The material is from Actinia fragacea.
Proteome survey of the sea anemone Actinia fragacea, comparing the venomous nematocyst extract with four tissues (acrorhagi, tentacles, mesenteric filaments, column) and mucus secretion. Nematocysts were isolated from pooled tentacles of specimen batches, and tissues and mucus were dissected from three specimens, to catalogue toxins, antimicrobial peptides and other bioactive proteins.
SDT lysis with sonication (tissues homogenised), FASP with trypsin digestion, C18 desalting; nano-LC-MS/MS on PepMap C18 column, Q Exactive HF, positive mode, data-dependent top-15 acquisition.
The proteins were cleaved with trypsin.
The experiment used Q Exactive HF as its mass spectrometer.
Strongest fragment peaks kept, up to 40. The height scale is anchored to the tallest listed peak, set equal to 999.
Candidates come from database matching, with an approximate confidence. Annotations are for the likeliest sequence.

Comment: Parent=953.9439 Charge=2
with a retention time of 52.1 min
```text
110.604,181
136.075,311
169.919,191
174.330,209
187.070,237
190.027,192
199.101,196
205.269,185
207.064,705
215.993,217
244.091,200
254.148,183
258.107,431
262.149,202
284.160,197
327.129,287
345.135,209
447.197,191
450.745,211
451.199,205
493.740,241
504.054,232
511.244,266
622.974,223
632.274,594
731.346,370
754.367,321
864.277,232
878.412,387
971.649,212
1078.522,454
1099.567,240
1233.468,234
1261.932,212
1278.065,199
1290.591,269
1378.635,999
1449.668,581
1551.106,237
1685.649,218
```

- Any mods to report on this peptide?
  None to report.

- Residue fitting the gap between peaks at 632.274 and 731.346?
  The spacing comes out at 99.072. That corresponds to valine (V), residue mass 99.068.

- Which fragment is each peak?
  447.197 y3 +HQY; 632.274 y5 +AN; 731.346 y6 +V; 878.412 y7 +F; 1078.522 y9 +SL; 1378.635 y12 +GDQ; 1449.668 y13 +A; 187.070 b2 +GE; 258.107 b3 +A; 345.135 b4 +S; 327.129 b4-H2O; 511.244 b6-H2O; 244.091 internal-DQ; 136.075 imm. Y

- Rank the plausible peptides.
  1) GEASLAGDQSLFVANHQY (confidence 90%)

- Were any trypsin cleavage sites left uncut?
  Zero missed sites.

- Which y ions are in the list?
  y3, y5, y6, y7, y9, y12 and y13.

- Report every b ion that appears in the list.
  b2, b3 and b4.

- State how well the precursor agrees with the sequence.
  By calculation the m/z is 953.9501, which means an error of -6.5 ppm.